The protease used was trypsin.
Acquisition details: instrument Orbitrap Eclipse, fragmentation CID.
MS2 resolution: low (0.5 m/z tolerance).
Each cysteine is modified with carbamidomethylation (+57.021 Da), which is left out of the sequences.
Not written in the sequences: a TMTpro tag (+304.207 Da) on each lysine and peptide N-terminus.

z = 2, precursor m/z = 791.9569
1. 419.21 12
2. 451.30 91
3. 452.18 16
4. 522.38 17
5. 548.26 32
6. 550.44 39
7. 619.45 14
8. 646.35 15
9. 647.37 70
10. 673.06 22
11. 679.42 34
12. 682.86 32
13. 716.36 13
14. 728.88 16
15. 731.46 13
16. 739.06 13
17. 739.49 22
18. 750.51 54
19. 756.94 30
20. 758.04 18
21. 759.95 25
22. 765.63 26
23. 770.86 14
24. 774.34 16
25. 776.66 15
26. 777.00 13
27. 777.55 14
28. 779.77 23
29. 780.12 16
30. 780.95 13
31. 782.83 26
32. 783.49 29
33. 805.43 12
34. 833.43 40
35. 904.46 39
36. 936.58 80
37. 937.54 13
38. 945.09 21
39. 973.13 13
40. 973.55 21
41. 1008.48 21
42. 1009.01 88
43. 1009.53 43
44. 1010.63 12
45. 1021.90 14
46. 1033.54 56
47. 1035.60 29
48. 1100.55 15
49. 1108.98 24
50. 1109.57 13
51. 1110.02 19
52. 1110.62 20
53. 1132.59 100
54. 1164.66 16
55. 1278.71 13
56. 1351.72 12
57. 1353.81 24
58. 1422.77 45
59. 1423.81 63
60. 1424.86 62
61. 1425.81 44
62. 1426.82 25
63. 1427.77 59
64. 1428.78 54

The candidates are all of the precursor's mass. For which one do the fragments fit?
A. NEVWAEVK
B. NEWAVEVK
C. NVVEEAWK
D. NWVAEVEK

A

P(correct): 99%
Fragment annotation:
- b1, 419.21
- y1, 451.30
- y1 M+1, 452.18
- b2, 548.26
- y2, 550.44
- a3, 619.45
- b3, 647.37
- y3, 679.42
- y4, 750.51
- parent-H2O++, 782.83
- a4, 805.43
- b4, 833.43
- b5, 904.46
- y5, 936.58
- y5 M+1, 937.54
- b6, 1033.54
- y6, 1035.60
- b7, 1132.59
- y7, 1164.66